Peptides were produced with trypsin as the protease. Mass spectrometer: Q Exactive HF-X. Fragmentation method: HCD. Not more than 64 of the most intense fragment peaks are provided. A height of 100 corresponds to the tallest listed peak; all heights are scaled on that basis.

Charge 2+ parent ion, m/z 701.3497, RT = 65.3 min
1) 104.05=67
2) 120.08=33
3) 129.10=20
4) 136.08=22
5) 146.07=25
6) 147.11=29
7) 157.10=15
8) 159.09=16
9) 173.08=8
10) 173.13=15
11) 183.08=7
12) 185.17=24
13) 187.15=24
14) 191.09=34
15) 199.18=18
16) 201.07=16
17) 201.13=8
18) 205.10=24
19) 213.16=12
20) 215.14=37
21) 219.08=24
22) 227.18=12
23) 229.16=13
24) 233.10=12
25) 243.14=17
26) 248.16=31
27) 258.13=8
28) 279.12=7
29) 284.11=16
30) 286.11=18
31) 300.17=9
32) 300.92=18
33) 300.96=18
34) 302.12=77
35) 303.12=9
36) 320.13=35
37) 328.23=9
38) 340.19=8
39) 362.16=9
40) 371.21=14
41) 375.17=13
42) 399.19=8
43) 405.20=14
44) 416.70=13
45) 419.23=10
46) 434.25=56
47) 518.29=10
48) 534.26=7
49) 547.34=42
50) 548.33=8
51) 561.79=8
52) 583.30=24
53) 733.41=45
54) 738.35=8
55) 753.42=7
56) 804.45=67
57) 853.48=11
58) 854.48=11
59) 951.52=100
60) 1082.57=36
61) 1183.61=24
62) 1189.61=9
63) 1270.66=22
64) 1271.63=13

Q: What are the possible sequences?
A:
1) MSTMFAWLWTK (0.99)

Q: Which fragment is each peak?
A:
y(7): 951.52
b(3)-H2O: 302.12
M immonium: 104.05
y(6): 804.45
y(3): 434.25
y(5): 733.41
y(4): 547.34
y(8): 1082.57
b(3): 320.13
a(2): 191.09
F immonium: 120.08
y(2): 248.16
y(1): 147.11
y(9)-H2O++: 583.30
y(9): 1183.61
b(2): 219.08
TM-CO internal: 205.10
y(1)-H2O: 129.10
W immonium: 159.09
b(2)-H2O: 201.07
FAW internal: 405.20
AWL internal: 371.21
TM internal: 233.10
FAWL internal: 518.29
AW internal: 258.13
MF internal: 279.12

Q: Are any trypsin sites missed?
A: The peptide contains none.